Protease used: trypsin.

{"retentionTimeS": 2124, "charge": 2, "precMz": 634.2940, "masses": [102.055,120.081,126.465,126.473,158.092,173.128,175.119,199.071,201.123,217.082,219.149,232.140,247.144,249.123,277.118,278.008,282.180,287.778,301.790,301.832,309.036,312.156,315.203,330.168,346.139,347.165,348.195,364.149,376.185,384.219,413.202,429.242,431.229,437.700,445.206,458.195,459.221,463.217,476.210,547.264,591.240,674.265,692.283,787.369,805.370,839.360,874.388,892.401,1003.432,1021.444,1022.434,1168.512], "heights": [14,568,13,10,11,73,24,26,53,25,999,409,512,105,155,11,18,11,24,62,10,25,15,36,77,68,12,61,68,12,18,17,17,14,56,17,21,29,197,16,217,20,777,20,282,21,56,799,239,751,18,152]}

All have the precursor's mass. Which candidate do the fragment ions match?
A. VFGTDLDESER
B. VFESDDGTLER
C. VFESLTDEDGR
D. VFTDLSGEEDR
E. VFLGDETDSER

VFESLTDEDGR, candidate C. Looking at matched b and y ions, we get 4 for A, 8 for B, 13 for C, 8 for D and 4 for E.

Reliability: confident, 99%
Fragment assignments: 102.055 [imm(E)], 120.081 [imm(F)], 158.092 [y_1-NH3], 173.128 [int SL-CO], 175.119 [y_1], 199.071 [int ES-H2O], 201.123 [int SL], 217.082 [int ES], 219.149 [a_2], 232.140 [y_2], 247.144 [b_2], 249.123 [int FE-CO], 277.118 [int FE], 312.156 [int ESL-H2O], 330.168 [int ESL], 346.139 [int FES-H2O], 347.165 [y_3], 348.195 [a_3], 364.149 [int FES], 376.185 [b_3], 437.700 [y_8-H2O^2+], 445.206 [b_4-H2O], 458.195 [y_4-H2O], 463.217 [b_4], 476.210 [y_4], 591.240 [y_5], 692.283 [y_6], 805.370 [y_7], 874.388 [y_8-H2O], 892.401 [y_8], 1003.432 [y_9-H2O], 1021.444 [y_9], 1168.512 [y_10]